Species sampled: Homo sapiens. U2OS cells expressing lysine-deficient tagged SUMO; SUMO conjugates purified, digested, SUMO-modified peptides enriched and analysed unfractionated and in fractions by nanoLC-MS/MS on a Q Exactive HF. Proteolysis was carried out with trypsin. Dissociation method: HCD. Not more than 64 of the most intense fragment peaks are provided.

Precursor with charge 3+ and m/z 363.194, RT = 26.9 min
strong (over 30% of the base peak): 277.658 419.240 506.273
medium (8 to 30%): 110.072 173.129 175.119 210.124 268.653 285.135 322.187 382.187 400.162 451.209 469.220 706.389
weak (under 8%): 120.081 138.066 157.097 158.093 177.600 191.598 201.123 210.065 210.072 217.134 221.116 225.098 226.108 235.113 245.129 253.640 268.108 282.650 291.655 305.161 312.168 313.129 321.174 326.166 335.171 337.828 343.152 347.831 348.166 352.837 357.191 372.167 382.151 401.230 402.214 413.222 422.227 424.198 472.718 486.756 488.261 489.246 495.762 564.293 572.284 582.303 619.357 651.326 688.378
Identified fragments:
* 175.119 = y1 +R
* 322.187 = y2 +F
* 419.240 = y3 +P
* 210.124 = y3++
* 506.273 = y4 +S
* 253.640 = y4++
* 619.357 = y5 +L
* 706.389 = y6 +S
* 422.227 = y7++ +H
* 495.762 = y8++ +F
* 245.129 = b2 +PF
* 382.187 = b3 +H
* 191.598 = b3++
* 469.220 = b4 +S
* 235.113 = b4++
* 582.303 = b5 +L
* 291.655 = b5++
* 335.171 = b6++ +S
* 158.093 = y1-NH3
* 305.161 = y2-NH3
* 401.230 = y3-H2O
* 402.214 = y3-NH3
* 488.261 = y4-H2O
* 489.246 = y4-NH3
* 688.378 = y6-H2O
* 413.222 = y7-H2O++
* 486.756 = y8-H2O++
* 451.209 = b4-H2O
* 226.108 = b4-H2O++
* 564.293 = b5-H2O
* 282.650 = b5-H2O++
* 651.326 = b6-H2O
* 326.166 = b6-H2O++
* 217.134 = a2
* 357.191 = p-H2O+++
* 173.129 = internal-SL-CO
* 201.123 = internal-SL
* 225.098 = internal-HS
* 285.135 = internal-FH
* 372.167 = internal-FHS
* 110.072 = imm H
* 120.081 = imm F
Peptide call: PFHSLSPFR
How sure: 99%
PTMs: none
Chemical formula: C52H74N14O12
Backbone bonds with an ion: 8 of 8
Protein match: Zinc finger protein 136 (ZNF136, P52737)
Residues: 400-408
Taxon: Homo sapiens